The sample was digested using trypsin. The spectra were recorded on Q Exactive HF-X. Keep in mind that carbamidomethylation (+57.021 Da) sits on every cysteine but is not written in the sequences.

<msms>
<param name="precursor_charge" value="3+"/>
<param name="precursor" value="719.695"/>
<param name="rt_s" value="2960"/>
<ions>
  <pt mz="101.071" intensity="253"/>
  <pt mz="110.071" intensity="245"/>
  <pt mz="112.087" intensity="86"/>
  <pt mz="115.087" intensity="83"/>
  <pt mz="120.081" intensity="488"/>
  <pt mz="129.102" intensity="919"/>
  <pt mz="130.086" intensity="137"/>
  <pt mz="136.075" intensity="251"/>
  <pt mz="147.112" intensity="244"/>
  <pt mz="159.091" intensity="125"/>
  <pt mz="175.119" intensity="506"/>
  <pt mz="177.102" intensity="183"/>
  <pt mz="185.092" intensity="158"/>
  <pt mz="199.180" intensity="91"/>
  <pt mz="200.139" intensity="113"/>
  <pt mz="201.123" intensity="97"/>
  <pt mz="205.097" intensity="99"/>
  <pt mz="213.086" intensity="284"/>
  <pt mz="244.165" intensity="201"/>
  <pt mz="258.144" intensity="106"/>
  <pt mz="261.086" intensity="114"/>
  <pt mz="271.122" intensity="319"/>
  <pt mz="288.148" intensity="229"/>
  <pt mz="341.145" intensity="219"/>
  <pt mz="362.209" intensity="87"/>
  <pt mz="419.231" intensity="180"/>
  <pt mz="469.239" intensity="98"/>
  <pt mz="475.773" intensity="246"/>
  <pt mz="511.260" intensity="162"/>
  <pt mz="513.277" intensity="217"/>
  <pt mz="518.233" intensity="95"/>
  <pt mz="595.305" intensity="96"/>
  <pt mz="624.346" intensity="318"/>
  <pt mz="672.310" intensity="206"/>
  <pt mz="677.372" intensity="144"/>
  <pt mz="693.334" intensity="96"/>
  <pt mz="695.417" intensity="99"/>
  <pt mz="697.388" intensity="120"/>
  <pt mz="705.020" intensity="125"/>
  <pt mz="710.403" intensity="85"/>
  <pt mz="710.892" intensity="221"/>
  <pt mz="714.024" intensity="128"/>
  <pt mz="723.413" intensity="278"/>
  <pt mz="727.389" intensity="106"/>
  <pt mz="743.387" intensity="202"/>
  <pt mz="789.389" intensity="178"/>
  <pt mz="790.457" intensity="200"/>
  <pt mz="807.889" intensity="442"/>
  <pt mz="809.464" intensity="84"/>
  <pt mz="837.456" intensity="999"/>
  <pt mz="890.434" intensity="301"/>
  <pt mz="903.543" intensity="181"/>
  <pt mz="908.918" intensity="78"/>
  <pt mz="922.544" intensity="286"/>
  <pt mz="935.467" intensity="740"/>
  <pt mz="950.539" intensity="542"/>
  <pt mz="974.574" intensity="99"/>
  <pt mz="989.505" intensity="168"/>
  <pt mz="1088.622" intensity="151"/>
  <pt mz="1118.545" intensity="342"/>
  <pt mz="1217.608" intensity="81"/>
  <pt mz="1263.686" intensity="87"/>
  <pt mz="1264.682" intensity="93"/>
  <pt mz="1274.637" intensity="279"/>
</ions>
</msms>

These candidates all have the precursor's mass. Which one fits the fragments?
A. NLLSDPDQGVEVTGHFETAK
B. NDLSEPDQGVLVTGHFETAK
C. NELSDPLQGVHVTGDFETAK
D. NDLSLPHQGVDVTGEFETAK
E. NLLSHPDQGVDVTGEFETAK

Option A: NLLSDPDQGVEVTGHFETAK. b and y ions matched: 10 for A, 5 for B, 2 for C, 3 for D and 3 for E.

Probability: 0.90
Peak labels: 101.07 = Imm-Q, 110.07 = Imm-H, 120.08 = Imm-F, 129.10 = y1-H2O+, 130.09 = y1-NH3+, 147.11 = y1+, 200.14 = a2+, 201.12 = y2-NH3+, 258.14 = int. VTG, 341.15 = int. PDQ, 595.31 = y5+, 693.33 = y13-NH3++, 789.39 = y7+, 807.89 = y15++, 890.43 = y8+, 908.92 = y17++, 989.51 = y9+, 1118.55 = y10+, 1217.61 = y11+, 1274.64 = y12+